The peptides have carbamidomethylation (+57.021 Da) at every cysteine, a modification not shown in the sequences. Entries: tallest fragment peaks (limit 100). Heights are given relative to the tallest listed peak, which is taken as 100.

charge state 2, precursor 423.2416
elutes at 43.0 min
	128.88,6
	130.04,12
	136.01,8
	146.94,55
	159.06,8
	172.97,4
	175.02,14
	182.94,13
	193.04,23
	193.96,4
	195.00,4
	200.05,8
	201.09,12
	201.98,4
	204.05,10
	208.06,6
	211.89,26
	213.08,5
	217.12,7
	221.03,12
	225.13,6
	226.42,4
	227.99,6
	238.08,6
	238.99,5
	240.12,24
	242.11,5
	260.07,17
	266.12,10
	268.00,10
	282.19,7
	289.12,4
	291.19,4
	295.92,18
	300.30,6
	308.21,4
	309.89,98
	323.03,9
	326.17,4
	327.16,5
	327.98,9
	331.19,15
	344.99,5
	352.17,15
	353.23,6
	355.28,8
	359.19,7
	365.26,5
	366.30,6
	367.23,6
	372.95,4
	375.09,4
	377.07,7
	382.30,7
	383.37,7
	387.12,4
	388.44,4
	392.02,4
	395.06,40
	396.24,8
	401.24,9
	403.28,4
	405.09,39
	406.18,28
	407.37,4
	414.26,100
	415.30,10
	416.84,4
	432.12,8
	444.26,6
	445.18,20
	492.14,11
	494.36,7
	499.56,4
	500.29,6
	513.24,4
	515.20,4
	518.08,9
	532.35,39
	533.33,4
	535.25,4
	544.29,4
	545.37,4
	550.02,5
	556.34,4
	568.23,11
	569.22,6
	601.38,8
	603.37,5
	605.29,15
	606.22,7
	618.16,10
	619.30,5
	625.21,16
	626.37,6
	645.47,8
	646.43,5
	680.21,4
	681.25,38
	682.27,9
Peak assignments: 146.94 is y1+ +K, 260.07 is y2+ +L, 331.19 is y3+ +A, 445.18 is y4+ +N, 532.35 is y5+ +S, 201.09 is b2+ +EA, 401.24 is b4+ +LS, 130.04 is y1-NH3+, 182.94 is b2-H2O+, 568.23 is b6-H2O+, 681.25 is b7-H2O+, 414.26 is prec-H2O++, 533.33 is y5+ M+1
Candidates:
* EALSNALK: 99%
Modified residues: none; Calculated monoisotopic mass: 844.4654 Da; Precursor error: +3.8 ppm; Explained intensity: 30%; Backbone bonds with an ion: 6 of 7; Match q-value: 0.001; Taxon: Escherichia coli; Observed mass: 844.469 Da

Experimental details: The origin of the sample is Escherichia coli. Experimental condition: material: cells. The peptides come from proteins digested with trypsin. Instrument and fragmentation method: LTQ Orbitrap Elite, CID. Fragments were measured at unit resolution, so match them within 0.5 m/z.